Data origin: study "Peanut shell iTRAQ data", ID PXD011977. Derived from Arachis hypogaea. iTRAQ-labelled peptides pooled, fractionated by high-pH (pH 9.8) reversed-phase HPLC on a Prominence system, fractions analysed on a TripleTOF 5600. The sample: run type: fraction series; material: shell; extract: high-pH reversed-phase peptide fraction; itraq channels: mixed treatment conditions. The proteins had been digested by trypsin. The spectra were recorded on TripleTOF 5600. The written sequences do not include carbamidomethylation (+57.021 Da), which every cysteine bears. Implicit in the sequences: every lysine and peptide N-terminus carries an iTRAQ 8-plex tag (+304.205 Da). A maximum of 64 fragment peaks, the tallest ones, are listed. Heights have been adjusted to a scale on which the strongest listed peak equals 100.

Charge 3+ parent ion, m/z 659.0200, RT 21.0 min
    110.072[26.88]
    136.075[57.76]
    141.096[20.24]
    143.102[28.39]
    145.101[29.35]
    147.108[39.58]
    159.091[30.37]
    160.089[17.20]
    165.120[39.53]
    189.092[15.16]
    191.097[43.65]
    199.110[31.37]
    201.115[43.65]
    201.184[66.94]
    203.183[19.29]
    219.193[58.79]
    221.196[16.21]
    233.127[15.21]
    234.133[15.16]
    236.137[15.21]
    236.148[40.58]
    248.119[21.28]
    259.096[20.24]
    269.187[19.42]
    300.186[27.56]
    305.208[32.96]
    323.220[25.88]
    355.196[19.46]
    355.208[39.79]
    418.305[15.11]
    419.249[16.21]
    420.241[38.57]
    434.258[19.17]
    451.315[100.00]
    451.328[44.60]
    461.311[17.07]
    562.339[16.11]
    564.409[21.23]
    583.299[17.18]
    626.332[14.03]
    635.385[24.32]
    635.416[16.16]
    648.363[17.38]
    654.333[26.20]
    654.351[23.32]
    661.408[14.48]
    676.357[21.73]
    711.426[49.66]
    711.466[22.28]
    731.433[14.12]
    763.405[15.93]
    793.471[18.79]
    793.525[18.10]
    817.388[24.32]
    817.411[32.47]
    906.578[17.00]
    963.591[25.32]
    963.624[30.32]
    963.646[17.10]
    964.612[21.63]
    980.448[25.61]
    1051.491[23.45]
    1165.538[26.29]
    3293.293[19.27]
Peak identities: 451.315 (y1), 711.426 (y3), 420.241 (b1), 583.299 (b2), 654.333 (b3), 817.411 (b4), 980.448 (b5), 1051.491 (b6), 1165.538 (b7), 793.471 (y4-NH3), 626.332 (a3), 136.075 (Y immonium), 305.208 (intact tag)
Top hit: DYAYYANVPYK (0.99)
Calculated monoisotopic mass: 1974.0348 Da
Protein match: Methyltransferase (Ahy_B01g053374, A0A445ARP6)
Location: 165-175
Protein's organism: Arachis hypogaea